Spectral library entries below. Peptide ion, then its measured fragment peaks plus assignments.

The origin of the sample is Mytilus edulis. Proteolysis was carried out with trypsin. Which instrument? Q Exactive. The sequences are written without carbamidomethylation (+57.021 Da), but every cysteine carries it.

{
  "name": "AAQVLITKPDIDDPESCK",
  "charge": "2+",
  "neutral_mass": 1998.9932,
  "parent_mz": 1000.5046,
  "msms": [[620.268, 100, "y5"], [1175.482, 59, "y10"], [370.207, 51, "b4"], [271.139, 49, "b3"], [483.293, 35, "b5"], [1405.615, 29, "y12 iso1"], [1404.623, 27, "y12"], [394.172, 24, "y3"], [1518.709, 20, "y13 iso1"], [307.142, 16, "y2"], [1517.710, 15, "y13"], [735.298, 14, "y6"], [1304.573, 13], [1631.789, 13], [1380.731, 12, "b13"], [1303.581, 11, "y11"], [684.317, 10], [963.409, 10, "y8"], [596.373, 9, "b6"], [556.223, 9, "PDIDD internal"], [138.054, 9], [342.212, 9, "a4"], [455.296, 9, "a5"], [620.171, 5], [466.266, 5, "b5-NH3"], [143.081, 5, "b2"], [602.262, 5, "y5-H2O"], [1630.778, 5, "y14"], [230.149, 4, "TK internal"], [1504.714, 4], [441.195, 4, "PDID internal"], [600.283, 4], [384.224, 4], [786.363, 4], [299.172, 4, "AQV internal"], [412.251, 4, "AQVL internal"], [200.102, 4, "AQ internal"], [395.224, 4], [487.199, 4], [785.366, 4], [1632.833, 4], [983.490, 4], [438.269, 4], [355.233, 4], [213.087, 3, "PD internal"], [919.486, 3], [228.133, 3, "QV internal"], [204.085, 3], [697.415, 3, "b7"], [898.440, 3], [200.139, 3, "QV-CO internal"], [341.215, 3, "QVL internal"], [920.473, 3], [1276.519, 3], [1019.542, 3], [327.165, 3], [965.451, 3], [919.027, 3], [213.160, 3, "VL internal"], [168.064, 2], [472.131, 2], [227.102, 2, "PE internal"], [468.322, 2], [201.124, 2], [391.029, 2], [230.639, 2], [160.107, 2], [185.164, 2, "VL-CO internal"], [175.119, 2], [195.486, 2], [178.811, 2], [172.164, 2], [138.405, 2], [172.503, 1], [144.898, 1]]
}
Confidence: 99%

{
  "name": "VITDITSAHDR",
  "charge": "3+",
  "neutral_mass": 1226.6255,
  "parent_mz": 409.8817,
  "msms": [[86.096, 100, "imm(L/I)"], [686.319, 54, "y6"], [185.164, 41, "a2"], [585.272, 30, "y5"], [586.366, 29], [175.118, 23, "y1"], [157.097, 20], [217.081, 19, "TD internal"], [799.402, 14, "y7"], [205.100, 13, "y3-H2O²⁺"], [201.123, 12, "DI-CO internal"], [498.240, 11, "y4"], [171.076, 10, "TS-H2O internal"], [427.203, 9, "y3"], [110.071, 9, "imm(H)"], [189.086, 8, "TS internal"], [120.080, 8], [914.429, 7, "y8"], [213.159, 7, "b2"], [515.328, 7], [343.663, 6, "y6²⁺"], [330.164, 6, "ITD internal"], [215.138, 6, "IT internal"], [187.143, 6, "IT-CO internal"], [233.095, 5], [402.245, 5], [290.144, 4, "y2"], [307.142, 4], [312.154, 4, "ITD-H2O internal"], [129.102, 4], [129.065, 4], [400.204, 4, "y7²⁺"], [101.071, 4], [669.295, 3, "y6-NH3"], [272.134, 3, "y2-H2O"], [142.122, 3], [147.112, 3], [668.305, 3, "y6-H2O"], [1015.474, 3, "y9"], [293.140, 3, "y5²⁺"], [545.341, 3], [130.086, 2], [568.248, 2, "y5-NH3"], [253.092, 2, "HD internal"], [197.127, 2, "IT-H2O internal"], [717.406, 2], [214.105, 2, "y3²⁺"], [533.311, 2], [642.291, 2], [145.096, 2], [229.117, 2, "DI internal"], [246.126, 2], [457.717, 2, "y8²⁺"], [284.160, 2], [304.131, 2], [157.133, 2], [508.242, 2, "y9²⁺"], [116.070, 2], [431.212, 2, "TDIT internal"], [104.053, 2], [185.130, 2], [413.202, 2], [249.624, 2, "y4²⁺"], [112.087, 2, "imm(R-NH3)"], [136.075, 2], [172.069, 2], [173.055, 2], [385.216, 1], [199.180, 1], [209.102, 1, "AH internal"], [289.162, 1], [158.092, 1, "y1-NH3"], [625.289, 1], [624.274, 1], [87.056, 1], [1025.448, 1], [88.039, 1, "imm(D)"], [199.071, 1, "TD-H2O internal"], [420.225, 1], [133.043, 1], [512.209, 1], [113.071, 1], [249.124, 1], [169.133, 1], [369.185, 1], [481.215, 1, "y4-NH3"], [367.173, 1], [897.404, 1, "y8-NH3"], [127.050, 1], [781.389, 1, "y7-H2O"], [334.660, 1, "y6-H2O²⁺"], [397.182, 1, "TSAH internal"], [567.262, 1, "y5-H2O"]]
}
Confidence: 99%